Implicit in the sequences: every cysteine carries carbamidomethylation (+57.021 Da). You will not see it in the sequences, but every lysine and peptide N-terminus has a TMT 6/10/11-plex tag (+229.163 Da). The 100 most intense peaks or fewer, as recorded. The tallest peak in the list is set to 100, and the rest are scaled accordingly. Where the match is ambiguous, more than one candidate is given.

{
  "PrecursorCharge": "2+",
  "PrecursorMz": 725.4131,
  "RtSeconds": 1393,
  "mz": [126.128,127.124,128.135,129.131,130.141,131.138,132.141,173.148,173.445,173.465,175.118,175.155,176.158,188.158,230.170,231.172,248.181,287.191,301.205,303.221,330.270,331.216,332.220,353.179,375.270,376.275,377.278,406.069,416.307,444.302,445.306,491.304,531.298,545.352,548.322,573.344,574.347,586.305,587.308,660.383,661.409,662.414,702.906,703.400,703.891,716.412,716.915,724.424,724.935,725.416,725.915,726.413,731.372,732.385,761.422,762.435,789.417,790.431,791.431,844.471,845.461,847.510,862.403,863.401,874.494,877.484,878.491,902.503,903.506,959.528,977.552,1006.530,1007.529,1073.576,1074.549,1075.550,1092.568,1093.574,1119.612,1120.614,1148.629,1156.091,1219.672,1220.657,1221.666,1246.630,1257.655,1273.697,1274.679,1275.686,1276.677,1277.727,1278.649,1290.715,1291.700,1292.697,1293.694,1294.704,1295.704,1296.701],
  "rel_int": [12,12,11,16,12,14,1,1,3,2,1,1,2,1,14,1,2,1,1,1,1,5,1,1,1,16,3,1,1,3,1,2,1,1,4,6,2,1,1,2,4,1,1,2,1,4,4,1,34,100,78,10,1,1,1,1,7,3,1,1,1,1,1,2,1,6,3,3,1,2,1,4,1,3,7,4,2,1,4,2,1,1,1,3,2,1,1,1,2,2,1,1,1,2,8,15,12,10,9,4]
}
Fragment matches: 376.28 is y1; 491.30 is y2; 548.32 is y3; 661.41 is y4; 877.48 is y6; 1006.53 is y7; 1119.61 is y8; 331.22 is b1; 444.30 is b2; 573.34 is b3; 660.38 is b4; 789.42 is b5; 902.50 is b6; 959.53 is b7; 1074.55 is b8; 531.30 is y3-NH3; 303.22 is a1; 416.31 is a2; 545.35 is a3; 761.42 is a5; 716.41 is p-H2O^2; 725.42 is p^2; 230.17 is intact tag; 126.13 is tag reporter; 127.12 is tag reporter; 128.14 is tag reporter; 129.13 is tag reporter; 130.14 is tag reporter; 131.14 is tag reporter; 132.14 is tag reporter+i; 231.17 is intact tag+i; 332.22 is b1+i; 377.28 is y1+i; 445.31 is b2+i; 574.35 is b3+i; 662.41 is y4+i; 716.92 is p-H2O^2+i; 725.92 is p^2+i; 726.41 is p^2+2i; 878.49 is y6+i; 903.51 is b6+i; 1007.53 is y7+i; 1075.55 is b8+i; 1120.61 is y8+i
Ranked matches:
1) TLESELGDK (0.99)
Modified residues: only the fixed ones | Formula: C57[13C]8H110N12[15N]2O22 | Calculated mass: 1448.8128 Da | Precursor mass error: -0.8 ppm | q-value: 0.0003 | Order not shown by the fragments: none

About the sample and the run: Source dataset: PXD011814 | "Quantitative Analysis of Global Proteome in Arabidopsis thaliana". The sample was obtained from Arabidopsis thaliana. Liquid nitrogen grinding, urea lysis, TCA precipitation, trypsin digestion, TMT 6-plex labelling, high pH RP-HPLC into 18 fractions, nanoLC-MS/MS on Q Exactive with EASY-nLC 1000. Recorded for this sample: material: seedling. Protease: trypsin. Acquired on Q Exactive with HCD.